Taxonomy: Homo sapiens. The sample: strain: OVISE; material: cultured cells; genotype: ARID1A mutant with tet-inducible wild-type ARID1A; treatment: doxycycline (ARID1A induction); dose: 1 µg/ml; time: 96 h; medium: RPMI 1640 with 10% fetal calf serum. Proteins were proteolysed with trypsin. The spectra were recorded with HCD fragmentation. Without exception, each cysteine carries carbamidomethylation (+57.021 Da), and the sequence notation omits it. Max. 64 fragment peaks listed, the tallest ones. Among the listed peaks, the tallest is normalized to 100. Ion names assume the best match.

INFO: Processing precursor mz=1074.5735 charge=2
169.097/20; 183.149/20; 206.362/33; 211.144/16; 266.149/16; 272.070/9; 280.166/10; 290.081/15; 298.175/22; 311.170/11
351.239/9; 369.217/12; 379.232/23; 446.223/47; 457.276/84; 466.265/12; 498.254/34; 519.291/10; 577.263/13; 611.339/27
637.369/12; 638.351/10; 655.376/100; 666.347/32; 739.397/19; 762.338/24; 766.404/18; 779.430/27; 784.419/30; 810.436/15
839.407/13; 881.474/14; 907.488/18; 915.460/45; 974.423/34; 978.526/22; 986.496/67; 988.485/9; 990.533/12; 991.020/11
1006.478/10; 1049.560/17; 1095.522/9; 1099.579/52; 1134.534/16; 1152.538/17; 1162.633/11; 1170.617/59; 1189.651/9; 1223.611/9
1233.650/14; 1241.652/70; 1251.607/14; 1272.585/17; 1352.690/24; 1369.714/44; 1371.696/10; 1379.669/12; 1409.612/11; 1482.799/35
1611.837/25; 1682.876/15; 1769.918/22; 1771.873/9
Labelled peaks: 169.097 = b2; 183.149 = int. PL-CO; 211.144 = int. PL; 266.149 = b3; 280.166 = int. PLS-H2O; 298.175 = int. PLS; 311.170 = int. PGGV; 351.239 = a4; 379.232 = b4; 457.276 = y5; 466.265 = b5; 498.254 = int. PLSAE; 519.291 = b6-H2O; 611.339 = int. PLSAEL; 637.369 = y7-H2O; 638.351 = y7-NH3; 655.376 = y7; 666.347 = b7; 766.404 = y8-H2O; 779.430 = b8; 784.419 = y8; 907.488 = b9; 915.460 = y9; 978.526 = b10; 986.496 = y10; 990.533 = y20(2+); 1049.560 = b11; 1099.579 = y11; 1170.617 = y12; 1241.652 = y13; 1352.690 = y14-NH3; 1369.714 = y14; 1482.799 = y15; 1611.837 = y16; 1682.876 = y17; 1769.918 = y18
Candidate peptides:
1. PAPLSAELQAALAMEPTPGGVK [0.99]
Modifications: none
Formula: C95H158N24O30S
Monoisotopic mass: 2147.1296 Da
Precursor error: +1.3 ppm
Share of listed intensity explained: 71%
Cleavages seen: 15 of 21
Residues the ladder does not order: P1-A2, P16-T17, P18-K22